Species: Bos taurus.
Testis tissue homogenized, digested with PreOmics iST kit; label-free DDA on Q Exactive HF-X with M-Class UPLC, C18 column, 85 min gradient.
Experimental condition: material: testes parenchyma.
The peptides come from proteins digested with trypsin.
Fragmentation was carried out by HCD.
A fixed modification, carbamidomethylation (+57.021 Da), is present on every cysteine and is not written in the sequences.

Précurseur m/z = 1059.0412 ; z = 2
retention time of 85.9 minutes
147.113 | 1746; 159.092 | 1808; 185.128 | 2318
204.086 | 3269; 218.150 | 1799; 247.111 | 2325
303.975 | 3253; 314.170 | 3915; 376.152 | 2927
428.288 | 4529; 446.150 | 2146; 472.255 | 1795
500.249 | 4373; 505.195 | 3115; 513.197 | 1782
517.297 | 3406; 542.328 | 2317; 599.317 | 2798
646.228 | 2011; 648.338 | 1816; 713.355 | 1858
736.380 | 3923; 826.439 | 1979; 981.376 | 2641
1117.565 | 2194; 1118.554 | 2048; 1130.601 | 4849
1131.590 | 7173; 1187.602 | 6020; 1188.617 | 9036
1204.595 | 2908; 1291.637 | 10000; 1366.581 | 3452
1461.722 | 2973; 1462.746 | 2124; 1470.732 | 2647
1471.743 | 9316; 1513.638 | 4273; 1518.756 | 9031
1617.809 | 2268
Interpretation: ALEWVGGISSGGSTCLNPALK
Assignment confidence: 0.99
Alternatives: none in contention
Chemical formula: C92H149N25O30S | Matched intensity: 41% | Backbone bonds with an ion: 12 of 20 | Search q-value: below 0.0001 | Protein: Ig-like domain-containing protein (G3MXG6) | Position in protein: 44-64 | Organism: Bos taurus
Identified fragments:
147.113 | 1746 y1; 159.092 | 1808 imm(W); 185.128 | 2318 b2
204.086 | 3269 unknown; 218.150 | 1799 unknown; 247.111 | 2325 unknown
303.975 | 3253 unknown; 314.170 | 3915 b3; 376.152 | 2927 unknown
428.288 | 4529 y4; 446.150 | 2146 unknown; 472.255 | 1795 a4
500.249 | 4373 b4; 505.195 | 3115 unknown; 513.197 | 1782 unknown
517.297 | 3406 unknown; 542.328 | 2317 y5; 599.317 | 2798 b5
646.228 | 2011 unknown; 648.338 | 1816 unknown; 713.355 | 1858 b7
736.380 | 3923 unknown; 826.439 | 1979 b8; 981.376 | 2641 unknown
1117.565 | 2194 y11; 1118.554 | 2048 unknown; 1130.601 | 4849 unknown
1131.590 | 7173 unknown; 1187.602 | 6020 unknown; 1188.617 | 9036 unknown
1204.595 | 2908 y12; 1291.637 | 10000 y13; 1366.581 | 3452 unknown
1461.722 | 2973 y15; 1462.746 | 2124 unknown; 1470.732 | 2647 unknown
1471.743 | 9316 unknown; 1513.638 | 4273 unknown; 1518.756 | 9031 y16
1617.809 | 2268 y17